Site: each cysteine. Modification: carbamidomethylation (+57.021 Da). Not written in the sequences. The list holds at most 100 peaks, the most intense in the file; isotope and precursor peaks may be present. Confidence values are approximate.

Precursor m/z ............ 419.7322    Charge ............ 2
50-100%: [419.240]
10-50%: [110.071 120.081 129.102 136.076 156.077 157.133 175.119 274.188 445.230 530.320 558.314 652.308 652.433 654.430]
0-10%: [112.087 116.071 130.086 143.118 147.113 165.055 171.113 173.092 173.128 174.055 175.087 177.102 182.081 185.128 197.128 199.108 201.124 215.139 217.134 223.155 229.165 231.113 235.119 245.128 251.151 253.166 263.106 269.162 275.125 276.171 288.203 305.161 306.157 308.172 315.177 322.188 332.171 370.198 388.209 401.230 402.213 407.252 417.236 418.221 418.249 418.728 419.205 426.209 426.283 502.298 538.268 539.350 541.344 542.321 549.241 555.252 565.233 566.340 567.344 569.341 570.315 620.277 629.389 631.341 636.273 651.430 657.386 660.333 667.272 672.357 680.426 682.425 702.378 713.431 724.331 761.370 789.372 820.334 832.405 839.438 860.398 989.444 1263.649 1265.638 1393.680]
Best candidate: GLHHLVY, probability 0.35
Observed mass: 837.450 Da
Peaks accounted for: y1 = 182.081, b2 = 171.113, b3 = 308.172, b4 = 445.230, b5 = 558.314, b6 = 657.386, a2 = 143.118, a4 = 417.236, a5 = 530.320, a6 = 629.389, H immonium = 110.071, Y immonium = 136.076

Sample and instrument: The proteins had been digested by trypsin. Acquisition was done on Orbitrap Exploris 480.